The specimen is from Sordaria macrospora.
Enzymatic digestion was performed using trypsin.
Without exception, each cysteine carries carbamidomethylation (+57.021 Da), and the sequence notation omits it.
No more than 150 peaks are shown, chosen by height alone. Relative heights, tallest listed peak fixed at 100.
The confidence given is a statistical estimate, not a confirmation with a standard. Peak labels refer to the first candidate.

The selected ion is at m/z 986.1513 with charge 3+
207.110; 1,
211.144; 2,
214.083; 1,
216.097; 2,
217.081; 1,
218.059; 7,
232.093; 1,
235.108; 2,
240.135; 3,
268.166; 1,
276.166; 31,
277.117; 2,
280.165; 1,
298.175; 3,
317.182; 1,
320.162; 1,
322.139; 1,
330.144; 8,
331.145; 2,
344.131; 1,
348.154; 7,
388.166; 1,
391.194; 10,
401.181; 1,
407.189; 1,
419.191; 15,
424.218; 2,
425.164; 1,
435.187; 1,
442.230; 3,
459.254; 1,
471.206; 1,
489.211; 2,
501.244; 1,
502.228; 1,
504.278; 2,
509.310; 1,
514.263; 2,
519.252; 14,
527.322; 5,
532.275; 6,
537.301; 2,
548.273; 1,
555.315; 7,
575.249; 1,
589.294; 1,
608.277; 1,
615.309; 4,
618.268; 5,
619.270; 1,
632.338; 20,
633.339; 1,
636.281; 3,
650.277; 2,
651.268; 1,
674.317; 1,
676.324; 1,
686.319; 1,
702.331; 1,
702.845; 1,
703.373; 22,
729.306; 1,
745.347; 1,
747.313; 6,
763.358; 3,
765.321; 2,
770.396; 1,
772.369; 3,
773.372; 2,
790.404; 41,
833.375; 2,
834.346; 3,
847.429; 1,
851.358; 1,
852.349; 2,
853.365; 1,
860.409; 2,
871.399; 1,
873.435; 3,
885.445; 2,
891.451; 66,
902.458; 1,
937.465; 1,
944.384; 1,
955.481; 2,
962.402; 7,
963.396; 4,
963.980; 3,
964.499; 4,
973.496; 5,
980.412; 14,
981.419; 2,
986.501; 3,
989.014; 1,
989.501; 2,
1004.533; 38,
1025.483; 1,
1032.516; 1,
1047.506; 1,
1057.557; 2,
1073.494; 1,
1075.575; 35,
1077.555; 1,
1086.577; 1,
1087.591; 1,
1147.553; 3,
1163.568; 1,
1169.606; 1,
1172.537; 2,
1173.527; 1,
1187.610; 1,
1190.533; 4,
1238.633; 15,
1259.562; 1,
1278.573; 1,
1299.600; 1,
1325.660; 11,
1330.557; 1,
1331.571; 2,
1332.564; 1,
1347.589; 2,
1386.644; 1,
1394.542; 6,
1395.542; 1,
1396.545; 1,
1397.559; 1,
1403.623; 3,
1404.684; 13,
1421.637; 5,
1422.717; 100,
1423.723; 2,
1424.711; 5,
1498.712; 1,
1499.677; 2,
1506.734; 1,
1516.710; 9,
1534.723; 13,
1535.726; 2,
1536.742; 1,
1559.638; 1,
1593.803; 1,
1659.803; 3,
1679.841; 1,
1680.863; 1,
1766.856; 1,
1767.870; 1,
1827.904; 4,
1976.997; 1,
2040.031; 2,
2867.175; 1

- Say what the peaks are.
  internal-YA-CO 207.110; internal-PL 211.144; internal-SSG-H2O 214.083; internal-SQ 216.097; internal-ES 217.081; b(2) 218.059; internal-SSG 232.093; internal-YA 235.108; internal-GLP 268.166; y(2) 276.166; internal-FE 277.117; internal-PLS-H2O 280.165; internal-PLS 298.175; internal-SYA 322.139; internal-PSY-H2O 330.144; internal-CIG 331.145; internal-PSY 348.154; b(4) 388.166; y(3) 391.194; internal-PSYA 419.191; internal-GTFE 435.187; internal-PLSSG 442.230; b(5)-H2O 471.206; b(5) 489.211; y(4)-H2O 501.244; y(4)-NH3 502.228; y(4) 519.252; internal-PSYAL 532.275; internal-PLSSGL 555.315; y(5)-NH3 615.309; b(6)-H2O 618.268; b(6)-H2O isotope 619.270; y(5) 632.338; y(5) isotope 633.339; b(6) 636.281; y(6) 703.373; b(7)-H2O 747.313; b(7) 765.321; y(7) 790.404; b(8)-H2O 834.346; b(8) 852.349; y(8)-H2O 873.435; y(8) 891.451; b(9)-H2O 962.402; b(9) 980.412; b(9) isotope 981.419; y(19)++ 989.014; y(9) 1004.533; y(10)-H2O 1057.557; y(10) 1075.575; b(11)-H2O 1172.537; b(11) 1190.533; y(11) 1238.633; b(12)-H2O 1259.562; y(12) 1325.660; b(13)-NH3 1347.589; b(14)-H2O 1403.623; b(14) 1421.637; y(13) 1422.717; y(13) isotope 1423.723; b(15)-H2O 1516.710; b(15) 1534.723; b(15) isotope 1535.726; b(15) 2nd isotope 1536.742; y(16) 1679.841

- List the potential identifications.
  GCIGTFESQPLSSGLPSYALTSALQDTR (prob. 99%)

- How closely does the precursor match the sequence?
  Calculated m/z 986.1501 implies an error of +1.2 ppm.

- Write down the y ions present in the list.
  y2, y3, y4, y5, y6, y7, y8, y9, y10, y11, y12, y13, y16 and y19.

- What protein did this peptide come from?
  AMMECR1 domain-containing protein (SMACR_06406, A0A8S8ZHC6), residues 160 to 187.

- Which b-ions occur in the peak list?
  b2, b4, b5, b6, b7, b8, b9, b11, b14 and b15.